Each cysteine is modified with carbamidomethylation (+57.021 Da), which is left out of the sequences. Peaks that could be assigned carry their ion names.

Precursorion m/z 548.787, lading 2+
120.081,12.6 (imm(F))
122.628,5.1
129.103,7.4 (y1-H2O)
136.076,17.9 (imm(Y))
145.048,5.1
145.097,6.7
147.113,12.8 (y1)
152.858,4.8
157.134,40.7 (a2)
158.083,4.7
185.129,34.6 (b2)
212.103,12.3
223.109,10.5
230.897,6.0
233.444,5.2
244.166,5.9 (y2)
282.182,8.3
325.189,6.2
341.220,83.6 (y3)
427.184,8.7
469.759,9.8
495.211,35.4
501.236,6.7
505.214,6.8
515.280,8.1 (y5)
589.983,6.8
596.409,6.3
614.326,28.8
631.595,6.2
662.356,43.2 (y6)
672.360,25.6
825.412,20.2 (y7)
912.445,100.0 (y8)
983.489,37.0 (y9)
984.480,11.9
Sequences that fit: {"LASYFSSPPK": "high, 99%"}
Observed mass: 1095.559 Da
Stretches of unproven order: none

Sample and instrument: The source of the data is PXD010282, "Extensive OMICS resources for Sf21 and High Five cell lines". The study covers Spodoptera frugiperda and Trichoplusia ni. Conditions of this sample: strain: High Five; material: cells; extract: tryptic peptides, high pH reversed-phase prefractionated; method: MaxQuant Andromeda peak list, HCD FTMS. Proteins were subjected to digestion with trypsin. The peak lists were processed by MaxQuant, which moves fragments of known charge to their 1+ m/z.